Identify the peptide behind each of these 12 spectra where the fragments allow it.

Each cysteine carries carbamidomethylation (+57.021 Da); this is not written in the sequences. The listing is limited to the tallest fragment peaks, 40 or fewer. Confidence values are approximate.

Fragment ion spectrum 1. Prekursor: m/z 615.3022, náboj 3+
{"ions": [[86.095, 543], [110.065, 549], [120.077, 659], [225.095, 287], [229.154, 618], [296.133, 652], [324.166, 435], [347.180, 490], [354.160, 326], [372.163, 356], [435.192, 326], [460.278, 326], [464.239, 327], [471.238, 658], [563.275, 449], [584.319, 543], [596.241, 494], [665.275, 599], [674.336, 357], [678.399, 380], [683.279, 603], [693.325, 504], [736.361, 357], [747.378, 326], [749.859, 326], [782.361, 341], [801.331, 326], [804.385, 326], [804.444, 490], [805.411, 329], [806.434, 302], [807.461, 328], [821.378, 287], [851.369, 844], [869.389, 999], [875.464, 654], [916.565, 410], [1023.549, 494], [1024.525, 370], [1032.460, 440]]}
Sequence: no peptide assigned

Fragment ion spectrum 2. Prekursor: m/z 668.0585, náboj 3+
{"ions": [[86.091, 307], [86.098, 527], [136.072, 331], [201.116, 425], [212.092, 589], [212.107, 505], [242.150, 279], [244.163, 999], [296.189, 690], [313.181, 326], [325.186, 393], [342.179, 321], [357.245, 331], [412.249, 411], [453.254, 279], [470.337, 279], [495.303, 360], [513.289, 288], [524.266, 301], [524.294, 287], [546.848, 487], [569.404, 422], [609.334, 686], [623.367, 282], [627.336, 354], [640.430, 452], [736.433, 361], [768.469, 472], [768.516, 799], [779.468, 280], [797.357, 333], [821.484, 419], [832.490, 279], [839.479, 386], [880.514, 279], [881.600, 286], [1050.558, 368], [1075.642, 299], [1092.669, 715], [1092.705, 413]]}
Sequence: ARNRSIHGDVVVVELLPK
Probability: 0.30
What each peak is:
ion	m/z
y2	244.16
y10-H2O	1092.67
Imm-L/I	86.10
y3	357.25
y4	470.34

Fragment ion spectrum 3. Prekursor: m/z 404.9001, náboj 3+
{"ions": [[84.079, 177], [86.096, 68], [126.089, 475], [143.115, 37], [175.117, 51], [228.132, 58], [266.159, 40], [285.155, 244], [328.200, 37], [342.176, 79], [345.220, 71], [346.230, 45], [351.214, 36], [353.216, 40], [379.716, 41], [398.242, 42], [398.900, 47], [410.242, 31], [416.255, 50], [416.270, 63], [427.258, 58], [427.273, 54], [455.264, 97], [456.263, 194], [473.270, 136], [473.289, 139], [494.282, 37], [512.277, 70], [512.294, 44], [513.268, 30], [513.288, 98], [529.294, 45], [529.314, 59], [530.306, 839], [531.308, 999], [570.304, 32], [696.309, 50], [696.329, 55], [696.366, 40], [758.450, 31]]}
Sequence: VQARLDNLQR
Probability: 0.50
What each peak is:
ion	m/z
y4	530.31
b4	455.26
Imm-L/I	86.10
b2	228.13
a4	427.27
y1	175.12
y3	416.26
parent-H2O+++	398.90
y6++	379.72
y4-NH3	513.27

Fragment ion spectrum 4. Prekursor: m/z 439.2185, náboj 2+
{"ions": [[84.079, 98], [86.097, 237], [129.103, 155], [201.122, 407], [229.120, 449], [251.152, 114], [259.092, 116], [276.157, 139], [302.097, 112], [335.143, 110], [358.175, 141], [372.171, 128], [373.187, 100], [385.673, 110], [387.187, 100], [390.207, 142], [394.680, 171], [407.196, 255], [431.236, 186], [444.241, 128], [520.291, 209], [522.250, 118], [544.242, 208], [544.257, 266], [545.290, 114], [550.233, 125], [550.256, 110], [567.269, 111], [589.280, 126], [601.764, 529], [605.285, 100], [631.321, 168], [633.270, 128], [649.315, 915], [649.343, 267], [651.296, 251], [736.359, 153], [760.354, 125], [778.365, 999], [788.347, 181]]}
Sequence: VEEIMEK
Probability: 0.45
What each peak is:
ion	m/z
y6	778.37
y5	649.32
b2	229.12
a2	201.12
y3	407.20
Imm-L/I	86.10
y5-H2O	631.32
y1-H2O	129.10
y2	276.16
y6-H2O	760.35
EE internal	259.09
Imm-K-NH3	84.08

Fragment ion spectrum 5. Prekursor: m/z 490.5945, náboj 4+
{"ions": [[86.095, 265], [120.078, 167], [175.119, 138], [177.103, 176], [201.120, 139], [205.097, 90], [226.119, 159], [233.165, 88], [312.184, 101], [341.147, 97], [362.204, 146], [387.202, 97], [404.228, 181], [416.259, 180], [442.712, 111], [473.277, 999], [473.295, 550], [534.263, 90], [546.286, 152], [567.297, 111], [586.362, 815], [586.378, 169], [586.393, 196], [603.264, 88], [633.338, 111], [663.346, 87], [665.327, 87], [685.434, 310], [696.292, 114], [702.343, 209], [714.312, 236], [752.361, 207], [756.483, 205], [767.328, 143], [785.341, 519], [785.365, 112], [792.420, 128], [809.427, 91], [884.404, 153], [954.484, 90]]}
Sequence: no peptide assigned

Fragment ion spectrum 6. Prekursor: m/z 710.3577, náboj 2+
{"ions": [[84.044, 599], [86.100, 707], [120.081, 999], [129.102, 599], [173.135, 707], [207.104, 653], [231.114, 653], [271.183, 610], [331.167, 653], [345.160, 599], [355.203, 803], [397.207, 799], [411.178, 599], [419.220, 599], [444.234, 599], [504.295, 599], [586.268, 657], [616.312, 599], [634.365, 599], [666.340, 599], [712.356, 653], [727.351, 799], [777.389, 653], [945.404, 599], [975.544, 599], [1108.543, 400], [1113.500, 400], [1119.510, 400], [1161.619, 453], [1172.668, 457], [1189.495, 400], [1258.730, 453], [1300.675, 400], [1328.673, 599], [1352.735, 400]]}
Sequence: unassigned

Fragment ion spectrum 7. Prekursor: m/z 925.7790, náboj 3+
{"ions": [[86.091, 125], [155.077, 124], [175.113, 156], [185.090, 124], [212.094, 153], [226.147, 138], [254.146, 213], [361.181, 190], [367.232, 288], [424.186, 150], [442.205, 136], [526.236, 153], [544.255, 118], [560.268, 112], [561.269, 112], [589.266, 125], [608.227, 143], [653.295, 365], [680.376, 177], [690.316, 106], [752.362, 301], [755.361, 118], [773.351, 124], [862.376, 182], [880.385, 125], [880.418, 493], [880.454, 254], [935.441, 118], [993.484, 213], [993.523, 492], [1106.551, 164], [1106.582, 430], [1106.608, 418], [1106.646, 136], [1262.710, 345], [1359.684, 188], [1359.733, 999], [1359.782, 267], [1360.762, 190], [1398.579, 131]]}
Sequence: unidentified

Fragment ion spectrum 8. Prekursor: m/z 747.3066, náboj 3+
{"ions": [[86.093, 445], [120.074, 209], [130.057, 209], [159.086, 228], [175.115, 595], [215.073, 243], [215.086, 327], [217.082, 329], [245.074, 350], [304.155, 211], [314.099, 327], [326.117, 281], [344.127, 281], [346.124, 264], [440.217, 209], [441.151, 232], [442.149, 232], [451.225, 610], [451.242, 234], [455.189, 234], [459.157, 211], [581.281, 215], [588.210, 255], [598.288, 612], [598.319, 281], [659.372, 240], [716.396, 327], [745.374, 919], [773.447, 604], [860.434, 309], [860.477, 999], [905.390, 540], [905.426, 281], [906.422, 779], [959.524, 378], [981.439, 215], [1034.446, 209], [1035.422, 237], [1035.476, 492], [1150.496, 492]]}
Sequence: no reliable match

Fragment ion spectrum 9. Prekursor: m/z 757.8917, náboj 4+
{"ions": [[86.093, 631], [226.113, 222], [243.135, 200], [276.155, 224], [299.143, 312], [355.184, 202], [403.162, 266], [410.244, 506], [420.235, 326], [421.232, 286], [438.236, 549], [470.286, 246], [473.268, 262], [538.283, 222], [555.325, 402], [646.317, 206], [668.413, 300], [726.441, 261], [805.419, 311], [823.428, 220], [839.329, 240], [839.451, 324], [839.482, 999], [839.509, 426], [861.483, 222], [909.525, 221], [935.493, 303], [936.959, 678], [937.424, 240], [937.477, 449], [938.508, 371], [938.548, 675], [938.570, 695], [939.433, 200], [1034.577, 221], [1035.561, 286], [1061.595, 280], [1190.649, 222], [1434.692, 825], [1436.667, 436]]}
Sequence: no reliable match

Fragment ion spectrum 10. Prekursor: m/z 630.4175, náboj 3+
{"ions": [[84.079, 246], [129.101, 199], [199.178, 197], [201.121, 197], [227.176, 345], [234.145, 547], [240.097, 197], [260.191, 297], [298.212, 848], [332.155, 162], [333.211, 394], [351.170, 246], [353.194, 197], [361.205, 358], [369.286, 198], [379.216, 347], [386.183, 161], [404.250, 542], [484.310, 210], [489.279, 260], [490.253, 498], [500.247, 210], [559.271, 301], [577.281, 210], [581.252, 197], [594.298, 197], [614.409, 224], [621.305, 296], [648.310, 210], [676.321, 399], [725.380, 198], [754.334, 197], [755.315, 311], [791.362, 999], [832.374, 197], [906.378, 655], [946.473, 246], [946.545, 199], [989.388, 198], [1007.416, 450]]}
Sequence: unassigned

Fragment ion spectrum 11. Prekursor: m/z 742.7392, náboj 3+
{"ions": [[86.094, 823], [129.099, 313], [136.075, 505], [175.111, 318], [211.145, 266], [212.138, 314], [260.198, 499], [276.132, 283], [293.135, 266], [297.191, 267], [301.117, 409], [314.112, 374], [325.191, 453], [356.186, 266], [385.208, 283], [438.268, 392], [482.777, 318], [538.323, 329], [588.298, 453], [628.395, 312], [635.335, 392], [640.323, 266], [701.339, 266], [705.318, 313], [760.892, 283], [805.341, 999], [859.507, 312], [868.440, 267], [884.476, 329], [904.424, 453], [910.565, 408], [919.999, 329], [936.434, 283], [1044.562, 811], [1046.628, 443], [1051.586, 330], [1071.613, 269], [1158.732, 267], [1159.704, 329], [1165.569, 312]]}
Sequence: no confident match

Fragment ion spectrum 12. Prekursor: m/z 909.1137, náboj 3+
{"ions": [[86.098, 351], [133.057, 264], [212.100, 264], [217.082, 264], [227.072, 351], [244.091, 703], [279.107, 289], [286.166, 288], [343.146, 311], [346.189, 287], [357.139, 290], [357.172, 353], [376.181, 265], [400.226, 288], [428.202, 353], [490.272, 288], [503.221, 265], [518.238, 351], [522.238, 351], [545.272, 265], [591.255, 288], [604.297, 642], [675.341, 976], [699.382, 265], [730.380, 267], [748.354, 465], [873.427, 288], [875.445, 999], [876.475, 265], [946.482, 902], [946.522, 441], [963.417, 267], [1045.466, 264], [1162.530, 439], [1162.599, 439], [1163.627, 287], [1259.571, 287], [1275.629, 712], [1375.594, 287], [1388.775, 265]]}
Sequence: no peptide assigned

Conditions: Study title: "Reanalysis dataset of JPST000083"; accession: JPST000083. Taxon: Homo sapiens. Deep proteome profiling of a human induced pluripotent stem cell line by single-shot LC-MS/MS on a two-meter monolithic silica C18 capillary column without prefractionation. there are no experimental groups. The proteins had been digested by trypsin. Instrument for these spectra: TripleTOF 5600.